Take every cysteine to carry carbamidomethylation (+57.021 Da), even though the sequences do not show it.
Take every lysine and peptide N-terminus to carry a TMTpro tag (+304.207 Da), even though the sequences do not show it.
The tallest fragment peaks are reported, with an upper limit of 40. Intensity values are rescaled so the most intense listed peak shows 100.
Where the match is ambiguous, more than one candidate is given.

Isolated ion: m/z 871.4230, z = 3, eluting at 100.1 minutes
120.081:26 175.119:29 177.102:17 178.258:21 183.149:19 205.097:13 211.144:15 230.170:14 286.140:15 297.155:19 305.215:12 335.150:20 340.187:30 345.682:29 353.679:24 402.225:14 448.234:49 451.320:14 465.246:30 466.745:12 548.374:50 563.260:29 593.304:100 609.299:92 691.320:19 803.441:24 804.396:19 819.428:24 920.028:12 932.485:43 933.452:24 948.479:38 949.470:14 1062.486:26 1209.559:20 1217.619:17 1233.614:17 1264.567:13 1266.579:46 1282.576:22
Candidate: not identified
Measured neutral mass: 2611.247 Da

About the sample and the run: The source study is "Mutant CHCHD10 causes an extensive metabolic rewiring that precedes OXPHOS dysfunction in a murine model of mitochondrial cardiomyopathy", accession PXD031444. The analysed material came from Mus musculus. Experimental condition: material: heart. The digesting enzyme was trypsin. Recorded with HCD fragmentation (instrument: Orbitrap Fusion Lumos).